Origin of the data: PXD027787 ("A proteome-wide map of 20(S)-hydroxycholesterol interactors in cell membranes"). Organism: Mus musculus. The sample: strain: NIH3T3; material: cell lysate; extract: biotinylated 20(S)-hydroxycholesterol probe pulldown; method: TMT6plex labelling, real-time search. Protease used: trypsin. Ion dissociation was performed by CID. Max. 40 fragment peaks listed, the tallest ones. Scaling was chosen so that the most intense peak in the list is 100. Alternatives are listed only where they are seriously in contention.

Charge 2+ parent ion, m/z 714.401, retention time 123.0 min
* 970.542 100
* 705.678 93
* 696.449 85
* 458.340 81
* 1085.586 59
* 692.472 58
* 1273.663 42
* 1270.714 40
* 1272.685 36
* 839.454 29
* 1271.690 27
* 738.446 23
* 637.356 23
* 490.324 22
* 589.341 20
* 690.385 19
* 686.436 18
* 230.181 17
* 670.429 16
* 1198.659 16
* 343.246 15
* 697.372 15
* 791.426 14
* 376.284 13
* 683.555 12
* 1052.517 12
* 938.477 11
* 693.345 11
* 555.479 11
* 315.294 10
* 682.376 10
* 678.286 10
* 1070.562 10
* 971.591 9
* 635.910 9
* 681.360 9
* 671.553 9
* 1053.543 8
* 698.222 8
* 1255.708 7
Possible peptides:
  (tmt)-IDMTTFNK(tmt) - near certain
Matched intensity: 33% | Bond coverage: 7 of 7 | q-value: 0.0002 | Organism: Mus musculus
Peak assignments: b1 = 343.246, y1 = 376.284, y2 = 490.324, b3 = 589.341, b4 = 690.385, y4 = 738.446, b5 = 791.426, y5 = 839.454, b6 = 938.477, y6 = 970.542, b7 = 1052.517, y7 = 1085.586